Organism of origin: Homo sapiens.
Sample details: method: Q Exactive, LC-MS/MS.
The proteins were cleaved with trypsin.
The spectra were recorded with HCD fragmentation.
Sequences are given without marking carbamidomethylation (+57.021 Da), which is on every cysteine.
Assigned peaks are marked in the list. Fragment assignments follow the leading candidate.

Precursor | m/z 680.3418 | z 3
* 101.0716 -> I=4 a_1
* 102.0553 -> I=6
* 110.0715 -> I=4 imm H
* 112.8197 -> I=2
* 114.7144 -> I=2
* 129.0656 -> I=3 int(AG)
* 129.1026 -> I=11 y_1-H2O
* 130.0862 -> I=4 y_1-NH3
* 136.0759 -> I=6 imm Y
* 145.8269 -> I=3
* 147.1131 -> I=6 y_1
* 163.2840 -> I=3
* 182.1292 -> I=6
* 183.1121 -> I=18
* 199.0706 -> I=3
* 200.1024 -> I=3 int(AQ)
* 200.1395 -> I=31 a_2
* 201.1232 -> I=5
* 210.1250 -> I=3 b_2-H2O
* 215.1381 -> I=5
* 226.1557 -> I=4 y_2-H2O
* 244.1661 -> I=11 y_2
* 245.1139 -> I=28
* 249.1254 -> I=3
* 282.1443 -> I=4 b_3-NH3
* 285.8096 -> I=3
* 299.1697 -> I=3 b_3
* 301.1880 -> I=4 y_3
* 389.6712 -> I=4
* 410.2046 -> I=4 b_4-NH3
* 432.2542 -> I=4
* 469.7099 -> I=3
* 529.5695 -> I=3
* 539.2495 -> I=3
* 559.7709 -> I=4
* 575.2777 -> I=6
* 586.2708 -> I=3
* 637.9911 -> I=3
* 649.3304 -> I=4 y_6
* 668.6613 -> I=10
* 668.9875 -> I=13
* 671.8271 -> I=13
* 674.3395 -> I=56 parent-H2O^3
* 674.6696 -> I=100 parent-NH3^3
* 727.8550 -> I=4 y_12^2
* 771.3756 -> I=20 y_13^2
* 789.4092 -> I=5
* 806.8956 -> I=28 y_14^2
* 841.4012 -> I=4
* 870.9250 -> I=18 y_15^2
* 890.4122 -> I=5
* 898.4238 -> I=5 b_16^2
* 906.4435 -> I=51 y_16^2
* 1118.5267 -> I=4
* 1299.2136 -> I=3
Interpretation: QVAQASHSYRVYYNAGPK
Confidence in the match: secure, 99%
Modifications: none
Molecular formula: C91H135N27O27
Error: +0.7 ppm
Explained intensity: 69%
Bond coverage: 9 of 17
Organism: Homo sapiens
Order not shown by the fragments: Q1-V2, H7-Y12, Y13-A15